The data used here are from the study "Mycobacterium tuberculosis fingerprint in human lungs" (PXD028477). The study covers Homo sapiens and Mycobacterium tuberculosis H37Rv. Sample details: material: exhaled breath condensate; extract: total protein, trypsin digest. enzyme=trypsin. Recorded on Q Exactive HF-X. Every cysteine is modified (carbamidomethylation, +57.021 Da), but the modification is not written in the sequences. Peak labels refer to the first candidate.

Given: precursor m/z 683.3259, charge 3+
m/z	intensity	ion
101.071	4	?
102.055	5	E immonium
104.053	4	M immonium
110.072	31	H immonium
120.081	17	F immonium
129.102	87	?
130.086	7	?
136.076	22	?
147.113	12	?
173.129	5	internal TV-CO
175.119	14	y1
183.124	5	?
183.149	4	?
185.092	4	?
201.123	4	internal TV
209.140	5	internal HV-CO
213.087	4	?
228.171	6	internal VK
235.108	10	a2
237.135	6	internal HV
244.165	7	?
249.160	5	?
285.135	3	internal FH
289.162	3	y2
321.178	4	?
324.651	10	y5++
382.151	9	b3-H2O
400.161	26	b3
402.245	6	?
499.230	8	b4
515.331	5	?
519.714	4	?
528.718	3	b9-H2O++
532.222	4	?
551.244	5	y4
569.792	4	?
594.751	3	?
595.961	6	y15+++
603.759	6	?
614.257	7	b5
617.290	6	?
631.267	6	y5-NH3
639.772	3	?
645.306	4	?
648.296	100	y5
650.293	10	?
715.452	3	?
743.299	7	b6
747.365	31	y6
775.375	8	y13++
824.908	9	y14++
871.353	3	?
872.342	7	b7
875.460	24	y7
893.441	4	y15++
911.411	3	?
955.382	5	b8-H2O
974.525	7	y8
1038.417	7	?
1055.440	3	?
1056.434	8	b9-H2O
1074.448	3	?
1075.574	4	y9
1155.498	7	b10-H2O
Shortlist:
- DFHVDEQ[+0.9840]TTVKVPMMNR (0.98)
Precursor error: +2.7 ppm | Explained intensity: 63% | Cleavages seen: 14 of 16 | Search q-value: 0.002 | Observed mass: 2046.956 Da | Order not shown by the fragments: D1-F2